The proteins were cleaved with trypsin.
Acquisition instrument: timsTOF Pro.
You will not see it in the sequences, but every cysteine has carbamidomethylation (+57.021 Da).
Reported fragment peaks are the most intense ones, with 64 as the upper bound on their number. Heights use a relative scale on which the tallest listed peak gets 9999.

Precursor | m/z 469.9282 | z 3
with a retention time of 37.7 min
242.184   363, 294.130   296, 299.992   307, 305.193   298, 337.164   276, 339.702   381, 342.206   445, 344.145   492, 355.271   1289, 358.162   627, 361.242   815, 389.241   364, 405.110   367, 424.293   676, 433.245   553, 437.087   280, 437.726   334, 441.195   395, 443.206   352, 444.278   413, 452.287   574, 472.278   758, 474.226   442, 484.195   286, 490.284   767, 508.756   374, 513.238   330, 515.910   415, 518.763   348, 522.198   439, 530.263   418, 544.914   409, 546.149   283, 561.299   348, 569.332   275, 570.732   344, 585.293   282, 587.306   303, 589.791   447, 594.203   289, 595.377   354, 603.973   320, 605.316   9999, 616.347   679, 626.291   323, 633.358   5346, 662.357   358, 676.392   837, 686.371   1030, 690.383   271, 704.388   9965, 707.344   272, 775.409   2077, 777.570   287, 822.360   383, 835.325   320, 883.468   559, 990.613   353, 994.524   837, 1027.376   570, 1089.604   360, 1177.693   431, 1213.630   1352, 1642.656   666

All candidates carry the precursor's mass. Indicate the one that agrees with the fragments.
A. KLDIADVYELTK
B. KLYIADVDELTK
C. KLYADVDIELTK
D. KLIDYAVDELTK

Answer: D
The b and y ion matches total 3 for A, 5 for B, 4 for C and 8 for D.

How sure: 99%
Peak identities:
mz,ion
361.24,y3+
490.28,y4+
605.32,y5+
775.41,y7+
242.18,b2+
355.27,b3+
633.36,b5+
704.39,b6+
472.28,y4-H2O+
587.31,y5-H2O+
686.37,y6-H2O+
452.29,b4-H2O+
344.15,VDE internal